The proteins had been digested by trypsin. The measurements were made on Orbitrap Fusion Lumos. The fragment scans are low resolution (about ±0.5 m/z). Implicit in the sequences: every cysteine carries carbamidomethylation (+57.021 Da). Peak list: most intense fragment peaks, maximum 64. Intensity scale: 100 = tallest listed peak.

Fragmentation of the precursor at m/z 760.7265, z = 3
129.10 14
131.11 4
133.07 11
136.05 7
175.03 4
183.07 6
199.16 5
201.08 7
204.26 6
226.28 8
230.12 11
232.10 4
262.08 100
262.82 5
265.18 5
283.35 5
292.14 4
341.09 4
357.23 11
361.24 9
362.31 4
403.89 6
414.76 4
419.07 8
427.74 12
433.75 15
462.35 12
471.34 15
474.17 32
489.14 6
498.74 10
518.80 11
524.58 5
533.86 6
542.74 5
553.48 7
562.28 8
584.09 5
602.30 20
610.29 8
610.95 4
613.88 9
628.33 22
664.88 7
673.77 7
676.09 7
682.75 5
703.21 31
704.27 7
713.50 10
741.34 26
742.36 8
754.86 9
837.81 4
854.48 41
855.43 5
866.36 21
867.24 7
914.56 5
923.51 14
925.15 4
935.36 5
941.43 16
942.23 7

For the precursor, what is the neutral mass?
By the relation M = (m/z − 1.00728) × 3, M is 2279.158 Da.

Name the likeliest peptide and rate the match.
1. QRLETILSLCAEYTKPDSR	99%

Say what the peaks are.
immonium Y 136.05
y1+ 175.03
y2+ 262.08
b7++ 427.74
y7++ 433.75
b8++ 471.34
y4+ 474.17
b9-H2O++ 518.80
y9++ 533.86
y5+ 602.30
b5-H2O+ 610.29
y10++ 613.88
b5+ 628.33
y6+ 703.21
y6+ isotope 704.27
b6+ 741.34
b6+ isotope 742.36
precursor-H2O+++ 754.86
b7+ 854.48
b7+ isotope 855.43
y7+ 866.36
y7+ isotope 867.24
b8-H2O+ 923.51
b8+ 941.43
b8+ isotope 942.23

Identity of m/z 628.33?
The peak at m/z 628.33 is the ion b5+, which here means the first 5 residues (QRLET), charge 1+.

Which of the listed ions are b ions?
b5, b6, b7 and b8.

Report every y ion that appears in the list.
y1, y2, y4, y5, y6, y7, y9 and y10.